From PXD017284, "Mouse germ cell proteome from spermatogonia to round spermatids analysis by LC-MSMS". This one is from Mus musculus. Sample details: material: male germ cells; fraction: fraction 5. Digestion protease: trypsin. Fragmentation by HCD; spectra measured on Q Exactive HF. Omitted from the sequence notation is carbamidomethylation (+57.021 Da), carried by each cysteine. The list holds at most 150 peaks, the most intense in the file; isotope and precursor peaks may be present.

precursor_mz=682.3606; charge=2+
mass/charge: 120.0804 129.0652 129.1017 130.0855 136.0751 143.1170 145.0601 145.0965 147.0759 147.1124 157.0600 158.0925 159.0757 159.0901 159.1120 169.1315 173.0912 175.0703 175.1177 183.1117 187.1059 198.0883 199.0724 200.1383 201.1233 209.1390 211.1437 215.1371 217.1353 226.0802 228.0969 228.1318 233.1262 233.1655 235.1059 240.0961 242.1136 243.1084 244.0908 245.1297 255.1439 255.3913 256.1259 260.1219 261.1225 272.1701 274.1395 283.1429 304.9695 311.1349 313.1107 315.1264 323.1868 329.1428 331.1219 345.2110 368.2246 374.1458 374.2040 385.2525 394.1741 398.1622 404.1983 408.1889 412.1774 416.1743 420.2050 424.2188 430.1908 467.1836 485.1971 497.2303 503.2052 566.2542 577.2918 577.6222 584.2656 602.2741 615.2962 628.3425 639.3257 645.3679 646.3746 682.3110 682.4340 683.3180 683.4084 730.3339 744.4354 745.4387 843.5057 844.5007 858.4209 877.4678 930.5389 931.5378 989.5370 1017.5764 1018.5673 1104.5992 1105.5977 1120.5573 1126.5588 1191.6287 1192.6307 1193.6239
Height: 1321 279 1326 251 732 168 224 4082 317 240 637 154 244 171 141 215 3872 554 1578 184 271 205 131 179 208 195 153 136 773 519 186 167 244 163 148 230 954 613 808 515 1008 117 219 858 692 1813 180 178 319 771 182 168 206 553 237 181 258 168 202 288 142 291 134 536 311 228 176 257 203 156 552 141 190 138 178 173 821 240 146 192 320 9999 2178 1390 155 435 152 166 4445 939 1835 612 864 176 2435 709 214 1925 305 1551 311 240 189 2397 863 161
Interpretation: TASSSSVVPYLPR (confidence 0.99)
Modified residues: none
Theoretical neutral mass: 1362.7143 Da
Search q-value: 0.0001
Protein match: Tyrosine-protein kinase ABL2 (Abl2, Q4JIM5)
Neutral mass: 1362.707 Da
Peak assignments: 645.3679 = y5, 744.4354 = y6, 145.0965 = a2, 173.0912 = b2, 930.5389 = y8, 1191.6287 = y11, 646.3746 = y5 iso1, 843.5057 = y7, 272.1701 = y2, 175.1177 = y1, 1104.5992 = y10, 255.1439 = y2-NH3, 242.1136 = b3-H2O, 745.4387 = y6 iso1, 1192.6307 = y11 iso1, 260.1219 = b3, 136.0751 = immonium Y, 931.5378 = y8 iso1, 261.1225 = internal PY, 157.0600 = internal SS-H2O, 175.0703 = internal SS, 329.1428 = b4-H2O, 147.0759 = internal SS-CO, 1105.5977 = y10 iso1, 385.2525 = y3, 187.1059 = internal SV, 368.2246 = y3-NH3, 159.0757 = internal AS, 233.1262 = internal PY-CO, 602.2741 = b7-H2O, 416.1743 = b5-H2O, 256.1259 = internal SSV-H2O, 374.2040 = internal PYL, 628.3425 = y5-NH3, 503.2052 = b6-H2O, 274.1395 = internal SSV, 1193.6239 = y11 iso2, 158.0925 = y1-NH3, 211.1437 = internal LP, 159.1120 = internal SV-CO